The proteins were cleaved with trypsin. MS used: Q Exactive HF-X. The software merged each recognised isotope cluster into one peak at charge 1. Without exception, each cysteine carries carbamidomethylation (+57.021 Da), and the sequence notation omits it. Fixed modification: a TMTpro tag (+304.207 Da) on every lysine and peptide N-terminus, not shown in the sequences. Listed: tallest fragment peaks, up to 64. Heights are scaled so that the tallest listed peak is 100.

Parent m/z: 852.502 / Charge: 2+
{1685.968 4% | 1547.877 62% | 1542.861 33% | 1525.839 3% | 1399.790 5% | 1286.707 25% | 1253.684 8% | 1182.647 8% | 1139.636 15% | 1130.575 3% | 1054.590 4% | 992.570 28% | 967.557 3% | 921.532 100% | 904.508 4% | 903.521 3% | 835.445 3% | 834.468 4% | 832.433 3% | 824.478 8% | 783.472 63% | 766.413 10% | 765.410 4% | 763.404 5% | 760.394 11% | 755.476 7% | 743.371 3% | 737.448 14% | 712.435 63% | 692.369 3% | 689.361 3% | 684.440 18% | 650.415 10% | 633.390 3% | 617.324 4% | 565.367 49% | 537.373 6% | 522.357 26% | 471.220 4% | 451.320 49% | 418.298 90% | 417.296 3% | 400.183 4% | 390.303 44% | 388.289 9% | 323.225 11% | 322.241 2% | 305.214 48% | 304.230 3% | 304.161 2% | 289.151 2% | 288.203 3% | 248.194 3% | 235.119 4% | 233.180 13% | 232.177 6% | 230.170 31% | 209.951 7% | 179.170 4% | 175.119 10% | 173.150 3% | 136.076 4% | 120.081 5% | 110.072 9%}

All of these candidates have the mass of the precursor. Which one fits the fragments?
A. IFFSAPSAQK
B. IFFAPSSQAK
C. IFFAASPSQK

B

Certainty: high, 99%
Ion assignments: 921.532 y6; 418.298 b1; 712.435 b3; 783.472 b4; 565.367 b2; 451.320 y1; 305.214 cleaved tag; 390.303 a1; 992.570 y7; 522.357 y2; 1286.707 y9; 684.440 a3; 1139.636 y8; 737.448 y4; 650.415 y3; 824.478 y5; 1253.684 b9; 1182.647 b8; 755.476 a4; 537.373 a2; 120.081 imm(F); 904.508 y6-17; 471.220 int PSSQA; 1054.590 b7; 400.183 int PSSQ; 967.557 b6; 903.521 y6-18; 633.390 y3-17